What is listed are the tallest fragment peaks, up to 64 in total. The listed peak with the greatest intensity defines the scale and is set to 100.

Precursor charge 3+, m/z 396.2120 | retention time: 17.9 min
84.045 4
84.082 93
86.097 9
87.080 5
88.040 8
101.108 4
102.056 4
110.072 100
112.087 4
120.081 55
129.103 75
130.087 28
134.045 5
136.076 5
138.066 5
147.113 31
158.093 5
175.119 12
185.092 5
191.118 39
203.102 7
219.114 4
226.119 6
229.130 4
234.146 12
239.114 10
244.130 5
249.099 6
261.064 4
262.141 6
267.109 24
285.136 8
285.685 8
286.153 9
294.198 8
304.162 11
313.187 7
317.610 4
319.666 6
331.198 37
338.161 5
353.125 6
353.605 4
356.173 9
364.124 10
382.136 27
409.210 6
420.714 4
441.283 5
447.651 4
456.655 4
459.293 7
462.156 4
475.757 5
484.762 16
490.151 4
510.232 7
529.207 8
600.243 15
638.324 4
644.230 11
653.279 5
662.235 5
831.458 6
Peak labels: 147.113 (y1 +K); 234.146 (y2 +S); 331.198 (y3 +P); 459.293 (y4 +K); 294.198 (y5^2 +K); 831.458 (y7 +ED); 484.762 (y8^2 +H); 219.114 (b2 +AF); 356.173 (b3 +H); 600.243 (b5 +ED); 129.103 (y1-18); 130.087 (y1-17); 313.187 (y3-18); 441.283 (y4-18); 285.685 (y5-17^2); 475.757 (y8-18^2); 338.161 (b3-18); 191.118 (a2); 185.092 (PS internal); 239.114 (HE-28 internal); 244.130 (DK internal); 249.099 (HE-18 internal); 267.109 (HE internal); 285.136 (FH internal); 364.124 (HED-18 internal); 382.136 (HED internal); 510.232 (HEDK internal); 529.207 (FHED internal); 84.045 (imm. E-18); 84.082 (imm. K-17); 88.040 (imm. D); 101.108 (imm. K); 102.056 (imm. E); 110.072 (imm. H); 120.081 (imm. F)
First choice: AFHEDKKPSK
Estimated confidence: 0.99
Theoretical neutral mass: 1185.6142 Da | Mass error: -0.0 ppm | Share of listed intensity explained: 81% | Backbone bonds with an ion: 7 of 9 | Source protein: PALM2-AKAP2 fusion protein (Pakap, O54931) | Protein positions: 379-388 | Organism: Mus musculus

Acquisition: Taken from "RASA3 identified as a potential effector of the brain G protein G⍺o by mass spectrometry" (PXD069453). Sample origin: Mus musculus. Conditions of this sample: material: whole brain lysate immunoprecipitate; treatment: anti-Gαo IP, GDP; dose: 100 µM nucleotide; extract: gel plug in-gel tryptic digest. Proteolysis was carried out with trypsin. Instrument | Q Exactive Plus.